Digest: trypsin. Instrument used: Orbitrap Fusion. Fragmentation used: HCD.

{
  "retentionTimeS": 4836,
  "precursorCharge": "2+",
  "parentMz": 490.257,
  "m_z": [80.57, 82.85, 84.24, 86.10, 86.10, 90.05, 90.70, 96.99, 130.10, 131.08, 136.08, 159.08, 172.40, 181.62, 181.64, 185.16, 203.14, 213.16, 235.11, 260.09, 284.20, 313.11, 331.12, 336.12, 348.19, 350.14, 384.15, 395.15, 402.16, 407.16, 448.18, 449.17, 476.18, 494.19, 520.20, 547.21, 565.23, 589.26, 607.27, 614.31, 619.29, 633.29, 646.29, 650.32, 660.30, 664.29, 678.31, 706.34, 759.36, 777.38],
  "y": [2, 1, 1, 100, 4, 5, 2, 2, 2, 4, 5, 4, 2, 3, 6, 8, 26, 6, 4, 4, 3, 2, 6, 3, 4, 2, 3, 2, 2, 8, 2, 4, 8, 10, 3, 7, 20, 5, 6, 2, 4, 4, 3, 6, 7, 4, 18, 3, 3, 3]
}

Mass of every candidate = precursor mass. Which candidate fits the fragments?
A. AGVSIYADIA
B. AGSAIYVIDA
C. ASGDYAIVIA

(C)
Tally of matched b and y ions: 3 for A, 1 for B and 8 for C.

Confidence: 99%
Peak assignments: 90.05 is y1 | 203.14 is y2 | 159.08 is b2 | 331.12 is b4 | 494.19 is b5 | 565.23 is b6 | 678.31 is b7 | 777.38 is b8 | 284.20 is y3-H2O | 313.11 is b4-H2O | 476.18 is b5-H2O | 547.21 is b6-H2O | 660.30 is b7-H2O | 759.36 is b8-H2O | 131.08 is a2 | 650.32 is a7 | 185.16 is int. IV-CO | 213.16 is int. IV | 235.11 is int. YA | 260.09 is int. SGD | 336.12 is int. GDY | 348.19 is int. YAI | 350.14 is int. DYA | 407.16 is int. GDYA | 86.10 is Imm-L/I | 136.08 is Imm-Y